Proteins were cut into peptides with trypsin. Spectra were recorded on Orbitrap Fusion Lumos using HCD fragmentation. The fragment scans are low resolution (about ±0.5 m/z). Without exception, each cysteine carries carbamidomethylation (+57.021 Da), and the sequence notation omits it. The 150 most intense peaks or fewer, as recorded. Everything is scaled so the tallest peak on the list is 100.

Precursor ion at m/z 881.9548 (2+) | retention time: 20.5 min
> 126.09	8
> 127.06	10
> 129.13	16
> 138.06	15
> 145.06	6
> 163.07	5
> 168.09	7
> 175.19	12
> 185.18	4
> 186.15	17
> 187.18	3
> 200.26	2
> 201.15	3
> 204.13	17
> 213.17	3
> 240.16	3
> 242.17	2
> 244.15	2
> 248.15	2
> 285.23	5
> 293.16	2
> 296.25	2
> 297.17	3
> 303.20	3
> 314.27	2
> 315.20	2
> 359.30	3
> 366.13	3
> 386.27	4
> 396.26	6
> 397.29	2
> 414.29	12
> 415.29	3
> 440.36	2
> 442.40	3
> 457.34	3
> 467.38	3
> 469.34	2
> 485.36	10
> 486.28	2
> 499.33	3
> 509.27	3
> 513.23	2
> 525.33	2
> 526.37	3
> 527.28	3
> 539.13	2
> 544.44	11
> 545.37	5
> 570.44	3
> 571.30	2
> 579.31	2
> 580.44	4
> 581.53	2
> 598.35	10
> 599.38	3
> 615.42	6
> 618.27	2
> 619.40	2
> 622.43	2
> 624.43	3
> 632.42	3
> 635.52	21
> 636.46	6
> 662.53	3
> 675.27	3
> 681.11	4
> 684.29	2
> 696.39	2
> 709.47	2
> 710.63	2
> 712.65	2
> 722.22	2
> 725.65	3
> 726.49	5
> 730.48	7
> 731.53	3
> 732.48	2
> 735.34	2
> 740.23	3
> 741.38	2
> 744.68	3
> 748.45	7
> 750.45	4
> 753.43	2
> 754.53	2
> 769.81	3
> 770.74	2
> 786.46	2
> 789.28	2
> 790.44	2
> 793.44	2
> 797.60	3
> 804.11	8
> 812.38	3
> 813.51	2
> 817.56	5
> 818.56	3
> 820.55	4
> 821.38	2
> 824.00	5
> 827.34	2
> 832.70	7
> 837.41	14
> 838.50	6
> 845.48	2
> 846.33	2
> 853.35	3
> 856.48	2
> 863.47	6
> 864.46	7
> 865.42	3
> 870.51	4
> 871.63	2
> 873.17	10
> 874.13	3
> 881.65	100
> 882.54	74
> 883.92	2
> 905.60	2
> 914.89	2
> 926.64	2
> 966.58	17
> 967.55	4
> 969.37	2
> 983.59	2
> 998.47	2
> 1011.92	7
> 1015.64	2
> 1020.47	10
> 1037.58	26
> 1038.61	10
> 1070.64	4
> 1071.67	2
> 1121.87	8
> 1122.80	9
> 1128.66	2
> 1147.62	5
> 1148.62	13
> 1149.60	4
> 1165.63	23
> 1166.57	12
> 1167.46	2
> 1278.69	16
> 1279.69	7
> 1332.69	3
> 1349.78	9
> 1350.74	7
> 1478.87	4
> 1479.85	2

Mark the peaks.
175.19 y1 | 303.20 y2 | 635.52 y5 | 750.45 y6 | 837.41 y7 | 966.58 y8 | 1037.58 y9 | 1165.63 y10 | 1278.69 y11 | 1349.78 y12 | 1478.87 y13 | 804.11 y14(2+) | 832.70 y15(2+) | 285.23 b3 | 414.29 b4 | 485.36 b5 | 598.35 b6 | 726.49 b7 | 797.60 b8 | 926.64 b9 | 1128.66 b11 | 1332.69 b13 | 1147.62 y10-H2O | 396.26 b4-H2O | 467.38 b5-H2O | 580.44 b6-H2O | 709.47 b7-NH3 | 129.13 a2 | 386.27 a4 | 457.34 a5 | 570.44 a6 | 873.17 prec-H2O(2+) | 415.29 b4 13C | 486.28 b5 13C | 599.38 b6 13C | 636.46 y5 13C | 838.50 y7 13C | 967.55 y8 13C | 1038.61 y9 13C | 1166.57 y10 13C | 1279.69 y11 13C | 1350.74 y12 13C | 1479.85 y13 13C

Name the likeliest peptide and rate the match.
1. VGKEALQAESDGFQKR, high

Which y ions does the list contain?
y1, y2, y5, y6, y7, y8, y9, y10, y11, y12, y13, y14 and y15.